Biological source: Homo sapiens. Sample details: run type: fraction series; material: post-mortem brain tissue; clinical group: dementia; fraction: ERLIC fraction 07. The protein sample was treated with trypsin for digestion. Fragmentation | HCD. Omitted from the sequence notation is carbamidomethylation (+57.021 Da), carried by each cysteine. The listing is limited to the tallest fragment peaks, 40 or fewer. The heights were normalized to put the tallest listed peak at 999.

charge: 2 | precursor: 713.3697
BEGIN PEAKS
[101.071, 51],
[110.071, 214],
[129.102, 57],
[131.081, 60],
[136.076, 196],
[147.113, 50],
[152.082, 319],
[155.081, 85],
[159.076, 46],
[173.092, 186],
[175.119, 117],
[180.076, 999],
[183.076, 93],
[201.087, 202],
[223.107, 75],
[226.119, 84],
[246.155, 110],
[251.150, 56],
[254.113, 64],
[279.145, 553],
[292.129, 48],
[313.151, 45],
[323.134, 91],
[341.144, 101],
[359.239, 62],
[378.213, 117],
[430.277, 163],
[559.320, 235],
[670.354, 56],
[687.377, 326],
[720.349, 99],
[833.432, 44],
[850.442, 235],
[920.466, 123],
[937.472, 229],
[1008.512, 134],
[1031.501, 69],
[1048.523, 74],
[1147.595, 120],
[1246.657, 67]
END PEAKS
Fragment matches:
101.071 imm. Q
110.071 imm. H
129.102 y1-H2O+
147.113 y1+
152.082 a1+
180.076 b1+
251.150 a2+
279.145 b2+
378.213 b3+
720.349 y6+
833.432 y7+
920.466 y8+
1031.501 y9-NH3+
1048.523 y9+
1147.595 y10+
1246.657 y11+
Interpretation: [+42.0106]-HVVQSISTQQEK (prob. 0.99)
Calculated mass: 1424.7260 Da; Error: -0.8 ppm; Intensity explained: 50%; Taxon: Homo sapiens; Order not shown by the fragments: S7-E11